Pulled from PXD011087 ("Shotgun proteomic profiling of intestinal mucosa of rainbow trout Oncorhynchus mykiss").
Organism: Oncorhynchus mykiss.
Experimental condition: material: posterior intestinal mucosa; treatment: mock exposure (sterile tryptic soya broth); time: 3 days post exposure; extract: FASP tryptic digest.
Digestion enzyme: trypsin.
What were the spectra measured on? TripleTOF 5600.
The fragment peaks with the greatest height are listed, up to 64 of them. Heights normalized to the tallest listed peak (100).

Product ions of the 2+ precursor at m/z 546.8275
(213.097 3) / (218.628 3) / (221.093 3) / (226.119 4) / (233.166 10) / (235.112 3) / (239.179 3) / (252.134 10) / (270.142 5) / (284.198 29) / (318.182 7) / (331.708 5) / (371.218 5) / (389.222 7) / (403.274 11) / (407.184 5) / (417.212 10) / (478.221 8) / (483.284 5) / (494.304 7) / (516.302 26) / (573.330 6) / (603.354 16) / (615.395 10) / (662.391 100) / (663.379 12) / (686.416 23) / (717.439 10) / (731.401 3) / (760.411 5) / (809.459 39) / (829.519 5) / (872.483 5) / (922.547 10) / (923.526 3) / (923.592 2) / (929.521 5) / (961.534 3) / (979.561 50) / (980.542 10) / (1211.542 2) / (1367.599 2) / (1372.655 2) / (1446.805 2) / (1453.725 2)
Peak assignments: 494.304 = y(4), 662.391 = y(6), 809.459 = y(7), 922.547 = y(8), 979.561 = y(9), 284.198 = b(3), 318.182 = internal GLF, 417.212 = internal FPAT
Best candidate: IGLFPATFVK (confident)
Mods: none; Precursor error: +2.3 ppm; Matched intensity: 50%; Backbone bonds with an ion: 5 of 9; Precursor neutral mass: 1091.640 Da; Stretches of unproven order: P5-A6, T7-K10